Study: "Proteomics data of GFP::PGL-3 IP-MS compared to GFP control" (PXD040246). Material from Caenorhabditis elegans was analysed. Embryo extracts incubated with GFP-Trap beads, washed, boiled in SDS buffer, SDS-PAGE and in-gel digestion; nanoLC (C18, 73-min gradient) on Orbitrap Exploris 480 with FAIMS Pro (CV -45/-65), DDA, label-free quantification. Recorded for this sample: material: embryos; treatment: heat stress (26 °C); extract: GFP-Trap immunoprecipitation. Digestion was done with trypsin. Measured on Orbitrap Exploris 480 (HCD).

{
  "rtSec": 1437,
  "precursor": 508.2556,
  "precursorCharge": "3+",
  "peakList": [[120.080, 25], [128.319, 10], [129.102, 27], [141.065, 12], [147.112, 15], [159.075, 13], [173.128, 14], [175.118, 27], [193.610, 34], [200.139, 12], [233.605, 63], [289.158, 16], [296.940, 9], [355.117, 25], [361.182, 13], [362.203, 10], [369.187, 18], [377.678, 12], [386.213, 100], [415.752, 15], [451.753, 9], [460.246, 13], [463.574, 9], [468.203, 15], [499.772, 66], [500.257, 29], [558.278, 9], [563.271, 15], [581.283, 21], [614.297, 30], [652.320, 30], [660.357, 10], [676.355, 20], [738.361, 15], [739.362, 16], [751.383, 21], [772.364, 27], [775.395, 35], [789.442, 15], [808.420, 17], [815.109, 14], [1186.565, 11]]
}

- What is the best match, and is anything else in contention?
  {"GC(+57.02)HLLAVGTNNPGGR": "near certain, 99%"}

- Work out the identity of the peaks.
  141.065 [int GT-H2O], 159.075 [int GT], 175.118 [y1], 193.610 [y4^2+], 289.158 [y3], 355.117 [b3], 369.187 [y4-NH3], 377.678 [y8-H2O^2+], 386.213 [y4], 468.203 [b4], 500.257 [y5], 563.271 [b5-H2O], 581.283 [b5], 614.297 [y6], 652.320 [b6], 751.383 [b7], 772.364 [y8]